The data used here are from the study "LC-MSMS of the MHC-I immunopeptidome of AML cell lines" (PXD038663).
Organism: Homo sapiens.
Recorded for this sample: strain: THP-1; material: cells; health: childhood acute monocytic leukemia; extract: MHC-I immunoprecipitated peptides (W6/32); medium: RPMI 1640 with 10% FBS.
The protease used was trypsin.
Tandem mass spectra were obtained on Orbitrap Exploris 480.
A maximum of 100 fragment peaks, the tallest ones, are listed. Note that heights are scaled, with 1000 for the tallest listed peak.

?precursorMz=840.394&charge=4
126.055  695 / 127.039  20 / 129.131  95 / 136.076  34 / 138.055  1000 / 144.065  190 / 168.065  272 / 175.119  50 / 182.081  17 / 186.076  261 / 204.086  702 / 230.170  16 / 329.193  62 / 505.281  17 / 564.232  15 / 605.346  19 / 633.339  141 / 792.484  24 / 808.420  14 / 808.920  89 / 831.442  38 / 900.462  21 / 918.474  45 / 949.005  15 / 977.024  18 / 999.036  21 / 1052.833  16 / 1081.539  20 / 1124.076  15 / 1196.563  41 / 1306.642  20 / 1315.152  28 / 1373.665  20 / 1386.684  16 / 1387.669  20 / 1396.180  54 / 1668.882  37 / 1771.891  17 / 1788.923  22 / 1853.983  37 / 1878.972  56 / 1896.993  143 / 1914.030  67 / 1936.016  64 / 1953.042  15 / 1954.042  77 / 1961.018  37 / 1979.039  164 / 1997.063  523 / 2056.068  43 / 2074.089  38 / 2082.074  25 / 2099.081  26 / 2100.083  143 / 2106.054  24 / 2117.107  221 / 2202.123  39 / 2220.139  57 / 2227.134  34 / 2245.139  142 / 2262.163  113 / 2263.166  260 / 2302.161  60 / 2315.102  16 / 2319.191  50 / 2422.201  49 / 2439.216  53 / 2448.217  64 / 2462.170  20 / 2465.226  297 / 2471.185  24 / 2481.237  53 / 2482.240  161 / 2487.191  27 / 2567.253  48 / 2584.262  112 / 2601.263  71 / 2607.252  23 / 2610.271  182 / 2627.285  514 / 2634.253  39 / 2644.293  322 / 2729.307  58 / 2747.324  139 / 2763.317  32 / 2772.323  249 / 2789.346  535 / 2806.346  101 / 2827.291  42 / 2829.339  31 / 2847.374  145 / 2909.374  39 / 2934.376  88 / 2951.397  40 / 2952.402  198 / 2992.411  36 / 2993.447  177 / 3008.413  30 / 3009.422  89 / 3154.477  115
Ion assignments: {"y1 +R": 175.119, "b3 +TAR": 329.193, "b7": 792.484, "b5-H2O": 505.281, "ox HexNAc fragment": 138.055, "ox HexNAc fragment": 144.065, "ox HexNAc-2H2O": 168.065, "ox HexNAc-H2O": 186.076, "ox HexNAc": 204.086, "Y0": 1914.030, "Y1": 2117.107, "Y1+Fuc": 2263.166, "Y3": 2482.240, "Y4": 2644.293, "Y5": 2806.346}
Possible peptides: {"TARPPLREQQFN[Glycan:HexNAc4Hex3Fuc1]STIR": "90%"}
Mods: an N-glycan of composition HexNAc4Hex3Fuc1 on N12 | Explained intensity: 34% | Backbone bonds with an ion: 3 of 15 | Measured neutral mass: 3357.547 Da